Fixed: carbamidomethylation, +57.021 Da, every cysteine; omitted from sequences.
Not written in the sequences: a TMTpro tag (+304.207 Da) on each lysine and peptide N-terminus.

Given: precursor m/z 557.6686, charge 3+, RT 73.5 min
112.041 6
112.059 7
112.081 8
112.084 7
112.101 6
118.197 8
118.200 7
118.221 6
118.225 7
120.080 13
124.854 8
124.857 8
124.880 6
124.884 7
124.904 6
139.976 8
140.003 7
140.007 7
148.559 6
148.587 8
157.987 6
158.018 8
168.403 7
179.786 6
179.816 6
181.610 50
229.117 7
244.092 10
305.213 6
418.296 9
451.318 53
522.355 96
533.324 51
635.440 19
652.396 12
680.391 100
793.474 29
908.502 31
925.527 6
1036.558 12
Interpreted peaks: 451.318 y1 | 522.355 y2 | 635.440 y3 | 418.296 b1 | 533.324 b2 | 680.391 b3 | 793.474 b4 | 908.502 b5 | 1036.558 b6 | 652.396 a3 | 229.117 internal LD | 244.092 internal DQ | 120.080 immonium F | 305.213 intact tag
Matches:
1. LDFLDQLAK [very strong]
Mods: only the fixed ones | Formula: C65[13C]14H129N13[15N]4O21 | Mass error: -3.6 ppm | Matched intensity: 67% | Bond coverage: 8 of 8 | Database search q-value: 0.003 | Protein: Lysine-specific demethylase 5A (KDM5A, P29375) | Protein's organism: Homo sapiens | Residues the ladder does not order: none

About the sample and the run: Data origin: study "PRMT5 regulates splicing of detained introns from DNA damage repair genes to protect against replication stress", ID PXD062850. The sample was sourced from Homo sapiens. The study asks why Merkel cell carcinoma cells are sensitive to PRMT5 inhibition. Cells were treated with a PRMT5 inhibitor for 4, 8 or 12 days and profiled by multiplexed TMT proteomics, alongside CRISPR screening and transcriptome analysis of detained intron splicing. Conditions of this sample: material: Merkel cell carcinoma cells. The protease here was trypsin. The fragmentation method was HCD, and the measurements were made on Orbitrap Eclipse.